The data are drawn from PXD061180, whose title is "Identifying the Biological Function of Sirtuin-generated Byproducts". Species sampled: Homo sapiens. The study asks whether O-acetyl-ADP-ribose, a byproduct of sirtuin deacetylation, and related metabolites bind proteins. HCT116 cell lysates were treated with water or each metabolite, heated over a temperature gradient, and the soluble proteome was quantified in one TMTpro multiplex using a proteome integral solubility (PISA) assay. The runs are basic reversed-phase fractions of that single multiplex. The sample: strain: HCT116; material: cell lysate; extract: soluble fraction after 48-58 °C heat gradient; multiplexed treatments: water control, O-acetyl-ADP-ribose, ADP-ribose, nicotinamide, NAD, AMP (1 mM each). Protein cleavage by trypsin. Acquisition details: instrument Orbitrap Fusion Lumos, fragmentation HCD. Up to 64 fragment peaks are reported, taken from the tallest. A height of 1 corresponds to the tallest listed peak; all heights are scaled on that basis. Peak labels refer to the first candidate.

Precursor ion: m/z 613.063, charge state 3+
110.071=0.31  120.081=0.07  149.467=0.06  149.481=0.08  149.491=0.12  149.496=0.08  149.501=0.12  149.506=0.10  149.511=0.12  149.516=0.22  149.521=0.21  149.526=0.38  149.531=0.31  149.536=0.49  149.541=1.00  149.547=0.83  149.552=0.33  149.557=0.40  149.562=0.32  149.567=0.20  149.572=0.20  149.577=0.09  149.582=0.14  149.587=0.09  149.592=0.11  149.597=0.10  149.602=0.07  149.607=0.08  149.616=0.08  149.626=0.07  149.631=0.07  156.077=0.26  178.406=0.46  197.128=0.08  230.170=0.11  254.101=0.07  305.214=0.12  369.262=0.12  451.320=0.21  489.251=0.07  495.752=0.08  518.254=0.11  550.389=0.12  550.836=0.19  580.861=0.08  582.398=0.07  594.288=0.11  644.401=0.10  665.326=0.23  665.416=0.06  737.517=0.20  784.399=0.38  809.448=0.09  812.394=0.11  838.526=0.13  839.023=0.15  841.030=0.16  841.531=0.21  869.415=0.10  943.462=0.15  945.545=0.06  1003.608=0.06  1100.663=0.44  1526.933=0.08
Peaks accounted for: 451.32 (y1 +K[TMTpro]), 550.39 (y2 +V), 665.42 (y3 +D), 1003.61 (y6 +PLQ), 1100.66 (y7 +P), 550.84 (y7(2+)), 737.52 (b1 +[TMTpro]-K[TMTpro]), 369.26 (b1(2+)), 644.40 (b6(2+)), 305.21 (whole tag)
Suggested sequence: [TMTpro]-K[TMTpro]PPLQDVK[TMTpro]
Confidence: 90%
PTMs: a TMTpro tag on the N-terminus, a TMTpro tag on K1 and a TMTpro tag on K8 | Molecular formula: C66[13C]21H148N14[15N]6O21 | Cleavages seen: 5 of 7 | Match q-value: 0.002